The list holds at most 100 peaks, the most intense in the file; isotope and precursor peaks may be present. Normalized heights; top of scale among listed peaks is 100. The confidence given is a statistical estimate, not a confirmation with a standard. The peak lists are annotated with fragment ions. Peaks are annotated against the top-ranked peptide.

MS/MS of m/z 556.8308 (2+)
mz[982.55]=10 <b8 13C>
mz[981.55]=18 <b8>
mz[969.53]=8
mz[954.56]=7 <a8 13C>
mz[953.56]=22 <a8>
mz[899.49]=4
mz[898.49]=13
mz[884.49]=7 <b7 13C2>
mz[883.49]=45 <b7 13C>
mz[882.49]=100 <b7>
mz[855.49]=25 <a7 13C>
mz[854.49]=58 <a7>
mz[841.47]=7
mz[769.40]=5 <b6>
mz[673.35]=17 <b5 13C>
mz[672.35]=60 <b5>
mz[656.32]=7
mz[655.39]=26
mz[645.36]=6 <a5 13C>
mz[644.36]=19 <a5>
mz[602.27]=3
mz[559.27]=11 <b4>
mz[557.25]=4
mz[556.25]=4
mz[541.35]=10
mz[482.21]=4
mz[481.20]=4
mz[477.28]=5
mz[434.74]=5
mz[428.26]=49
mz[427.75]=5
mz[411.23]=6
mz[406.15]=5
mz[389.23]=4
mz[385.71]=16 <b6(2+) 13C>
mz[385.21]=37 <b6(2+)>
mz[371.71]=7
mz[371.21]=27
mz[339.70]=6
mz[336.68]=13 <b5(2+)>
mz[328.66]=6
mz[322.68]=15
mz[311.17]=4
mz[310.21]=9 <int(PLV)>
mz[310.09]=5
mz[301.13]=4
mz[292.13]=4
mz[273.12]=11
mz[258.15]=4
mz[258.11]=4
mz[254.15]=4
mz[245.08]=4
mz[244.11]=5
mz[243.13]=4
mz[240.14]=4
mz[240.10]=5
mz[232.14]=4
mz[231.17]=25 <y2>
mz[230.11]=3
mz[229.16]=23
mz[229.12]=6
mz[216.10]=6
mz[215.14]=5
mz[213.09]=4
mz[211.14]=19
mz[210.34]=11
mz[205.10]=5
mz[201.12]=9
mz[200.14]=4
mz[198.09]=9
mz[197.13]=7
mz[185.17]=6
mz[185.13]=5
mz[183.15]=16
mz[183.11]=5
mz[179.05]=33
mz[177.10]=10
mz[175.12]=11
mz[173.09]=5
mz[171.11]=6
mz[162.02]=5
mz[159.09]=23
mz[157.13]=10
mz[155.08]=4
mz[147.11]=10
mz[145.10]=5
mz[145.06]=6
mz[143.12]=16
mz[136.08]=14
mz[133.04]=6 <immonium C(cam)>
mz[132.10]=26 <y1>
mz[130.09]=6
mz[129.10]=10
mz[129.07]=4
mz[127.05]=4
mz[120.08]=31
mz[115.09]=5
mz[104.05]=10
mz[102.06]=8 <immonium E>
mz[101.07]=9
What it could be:
1) LREC[Carbamidomethyl]LPLVI (confidence 95%)
Modified residues: carbamidomethylation on C4
Calculated mass: 1111.6424 Da
Precursor error: +4.2 ppm
Intensity explained: 45%
Bonds covered: 5 of 8
Neutral mass: 1111.647 Da

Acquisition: The biological material was derived from Actinia fragacea. Sample conditions: extract: SDT buffer protein extract, trypsin digest. Protease used: trypsin. The fragmentation method was HCD, and the measurements were made on Q Exactive HF.